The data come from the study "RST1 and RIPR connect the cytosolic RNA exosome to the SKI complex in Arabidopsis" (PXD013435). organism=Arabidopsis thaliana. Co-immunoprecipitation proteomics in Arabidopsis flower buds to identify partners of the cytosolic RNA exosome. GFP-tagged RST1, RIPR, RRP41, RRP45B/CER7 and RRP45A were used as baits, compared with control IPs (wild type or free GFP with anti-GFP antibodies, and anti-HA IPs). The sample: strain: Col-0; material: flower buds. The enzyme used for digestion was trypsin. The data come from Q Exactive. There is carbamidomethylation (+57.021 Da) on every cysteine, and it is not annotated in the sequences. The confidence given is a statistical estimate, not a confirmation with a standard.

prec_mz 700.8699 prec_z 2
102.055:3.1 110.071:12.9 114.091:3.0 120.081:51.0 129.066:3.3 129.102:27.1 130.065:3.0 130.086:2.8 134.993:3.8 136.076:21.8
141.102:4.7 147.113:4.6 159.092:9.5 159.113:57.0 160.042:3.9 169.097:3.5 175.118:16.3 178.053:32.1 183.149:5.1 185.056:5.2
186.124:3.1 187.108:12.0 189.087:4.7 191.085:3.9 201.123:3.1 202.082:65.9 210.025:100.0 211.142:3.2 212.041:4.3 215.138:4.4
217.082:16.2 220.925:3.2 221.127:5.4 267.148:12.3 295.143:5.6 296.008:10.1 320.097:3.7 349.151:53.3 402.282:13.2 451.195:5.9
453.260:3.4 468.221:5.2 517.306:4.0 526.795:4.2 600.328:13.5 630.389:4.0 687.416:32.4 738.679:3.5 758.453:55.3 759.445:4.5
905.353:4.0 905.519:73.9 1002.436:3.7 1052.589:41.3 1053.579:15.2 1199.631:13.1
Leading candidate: SNFFFAGIDKVR
Confidence in the match: 99%
Other contenders: -
Mods: none; Chemical formula: C66H97N17O17; Mass error: +0.3 ppm; From protein: 3-hydroxyacyl-[acyl-carrier-protein] dehydratase (At5g10160, Q9LX13); Species: Arabidopsis thaliana; Measured neutral mass: 1399.725 Da
Fragment assignments: imm. F 120.081 | AG internal 129.066 | y1 175.118 | b2-NH3 185.056 | b2 202.082 | FF-CO internal 267.148 | FF internal 295.143 | b3 349.151 | y3 402.282 | y8++ 453.260 | y4 517.306 | y9++ 526.795 | y10++ 600.328 | y5 630.389 | y6 687.416 | y7 758.453 | y8 905.519 | y9 1052.589